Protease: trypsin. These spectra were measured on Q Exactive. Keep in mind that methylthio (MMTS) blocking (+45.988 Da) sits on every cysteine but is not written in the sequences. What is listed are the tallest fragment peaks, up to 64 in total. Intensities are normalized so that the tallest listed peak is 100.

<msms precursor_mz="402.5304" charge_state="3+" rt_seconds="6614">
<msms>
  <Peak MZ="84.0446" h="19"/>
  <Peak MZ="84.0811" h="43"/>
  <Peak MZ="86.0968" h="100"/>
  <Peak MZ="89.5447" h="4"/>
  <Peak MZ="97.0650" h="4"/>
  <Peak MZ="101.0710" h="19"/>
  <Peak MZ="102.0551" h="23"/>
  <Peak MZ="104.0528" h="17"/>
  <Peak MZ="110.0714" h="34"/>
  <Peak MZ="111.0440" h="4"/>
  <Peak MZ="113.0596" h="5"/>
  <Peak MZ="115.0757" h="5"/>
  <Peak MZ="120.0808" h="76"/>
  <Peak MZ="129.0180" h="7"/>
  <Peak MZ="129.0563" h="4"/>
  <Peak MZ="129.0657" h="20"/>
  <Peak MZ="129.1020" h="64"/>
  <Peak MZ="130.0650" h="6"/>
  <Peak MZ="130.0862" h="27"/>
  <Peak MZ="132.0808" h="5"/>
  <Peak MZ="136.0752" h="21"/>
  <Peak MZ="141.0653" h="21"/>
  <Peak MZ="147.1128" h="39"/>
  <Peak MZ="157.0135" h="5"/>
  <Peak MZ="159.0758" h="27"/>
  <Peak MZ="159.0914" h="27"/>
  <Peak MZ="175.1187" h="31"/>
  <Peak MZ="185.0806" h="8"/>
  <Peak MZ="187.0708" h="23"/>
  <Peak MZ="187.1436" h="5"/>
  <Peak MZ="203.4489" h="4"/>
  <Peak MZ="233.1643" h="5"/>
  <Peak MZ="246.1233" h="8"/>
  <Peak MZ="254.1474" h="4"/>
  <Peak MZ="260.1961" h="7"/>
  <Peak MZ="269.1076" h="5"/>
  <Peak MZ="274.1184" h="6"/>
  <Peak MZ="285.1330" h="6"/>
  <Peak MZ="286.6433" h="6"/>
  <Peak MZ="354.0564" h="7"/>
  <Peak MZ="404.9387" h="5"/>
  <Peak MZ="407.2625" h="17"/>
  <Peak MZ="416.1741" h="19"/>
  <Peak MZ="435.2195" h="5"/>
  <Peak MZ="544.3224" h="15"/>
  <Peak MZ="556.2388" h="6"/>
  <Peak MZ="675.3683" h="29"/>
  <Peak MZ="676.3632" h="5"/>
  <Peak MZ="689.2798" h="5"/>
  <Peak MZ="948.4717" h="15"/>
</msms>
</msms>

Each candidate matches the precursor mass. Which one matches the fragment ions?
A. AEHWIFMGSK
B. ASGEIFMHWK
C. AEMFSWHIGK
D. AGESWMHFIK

Option D. Looking at matched b and y ions, we get 1 for A, 2 for B, 1 for C and 7 for D.

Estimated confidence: confident, 99%
Peaks accounted for:
147.1128 y1
260.1961 y2
407.2625 y3
544.3224 y4
675.3683 y5
948.4717 y7
129.0657 b2
129.1020 y1-H2O
130.0862 y1-NH3
101.0710 a2
159.0758 internal GE-CO
187.0708 internal GE
246.1233 internal SW-CO
269.1076 internal MH
274.1184 internal SW
285.1330 internal HF
416.1741 internal MHF
84.0446 immonium E-H2O
84.0811 immonium K-NH3
86.0968 immonium L/I
102.0551 immonium E
104.0528 immonium M
110.0714 immonium H
120.0808 immonium F
159.0914 immonium W